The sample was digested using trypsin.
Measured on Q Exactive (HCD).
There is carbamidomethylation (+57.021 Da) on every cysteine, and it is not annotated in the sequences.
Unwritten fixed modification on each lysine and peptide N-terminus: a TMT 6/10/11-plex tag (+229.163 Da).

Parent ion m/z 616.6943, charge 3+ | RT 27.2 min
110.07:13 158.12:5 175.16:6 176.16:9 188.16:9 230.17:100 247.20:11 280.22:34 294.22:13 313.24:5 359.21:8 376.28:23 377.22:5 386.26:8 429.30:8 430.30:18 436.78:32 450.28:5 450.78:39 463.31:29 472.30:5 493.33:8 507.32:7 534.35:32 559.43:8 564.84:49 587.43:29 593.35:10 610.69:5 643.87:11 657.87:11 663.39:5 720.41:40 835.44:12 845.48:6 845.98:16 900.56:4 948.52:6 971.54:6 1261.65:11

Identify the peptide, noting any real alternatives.
- KPSELN(+0.98)GEASK [0.99]

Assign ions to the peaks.
230.17 [tag ion], 294.22 [b1^2], 376.28 [y1], 386.26 [b3^2], 450.78 [b4^2], 463.31 [y2], 507.32 [b5^2], 534.35 [y3], 559.43 [a1], 564.84 [b6^2], 587.43 [b1], 593.35 [b7^2], 610.69 [p-18^3], 657.87 [b8^2], 663.39 [y4], 720.41 [y5], 835.44 [y6], 900.56 [b4], 948.52 [y7], 1261.65 [y10]

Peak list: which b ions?
b1, b3, b4, b5, b6, b7 and b8.